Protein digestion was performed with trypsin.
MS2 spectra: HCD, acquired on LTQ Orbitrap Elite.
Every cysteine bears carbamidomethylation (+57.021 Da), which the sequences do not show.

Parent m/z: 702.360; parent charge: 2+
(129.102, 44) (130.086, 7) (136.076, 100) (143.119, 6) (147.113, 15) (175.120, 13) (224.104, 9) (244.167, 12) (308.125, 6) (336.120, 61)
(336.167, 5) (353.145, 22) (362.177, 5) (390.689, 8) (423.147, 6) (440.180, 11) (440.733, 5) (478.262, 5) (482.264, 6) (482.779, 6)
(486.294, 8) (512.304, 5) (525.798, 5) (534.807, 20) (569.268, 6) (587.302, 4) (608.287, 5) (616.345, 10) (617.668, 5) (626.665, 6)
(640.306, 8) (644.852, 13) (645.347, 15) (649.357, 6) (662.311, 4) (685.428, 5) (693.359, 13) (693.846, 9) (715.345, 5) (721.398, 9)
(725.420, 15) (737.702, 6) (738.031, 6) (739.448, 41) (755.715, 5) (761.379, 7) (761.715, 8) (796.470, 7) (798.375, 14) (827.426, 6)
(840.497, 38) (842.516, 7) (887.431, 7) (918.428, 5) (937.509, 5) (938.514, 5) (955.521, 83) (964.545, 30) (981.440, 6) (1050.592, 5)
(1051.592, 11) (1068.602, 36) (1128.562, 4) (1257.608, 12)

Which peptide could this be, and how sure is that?
#1 DGYIDTPRPLEK (prob. 0.99)

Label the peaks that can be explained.
147.113: y1
486.294: y4
739.448: y6
840.497: y7
955.521: y8
478.262: y8 2+
1068.602: y9
534.807: y9 2+
616.345: y10 2+
644.852: y11 2+
336.120: b3
918.428: b8
1128.562: b10
1257.608: b11
129.102: y1-H2O
130.086: y1-NH3
937.509: y8-H2O
1050.592: y9-H2O
1051.592: y9-NH3
525.798: y9-H2O 2+
308.125: a3
693.359: parent-H2O 2+
693.846: parent-NH3 2+
136.076: imm. Y
938.514: y8-H2O M+1

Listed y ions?
y1, y4, y6, y7, y8, y9, y10 and y11.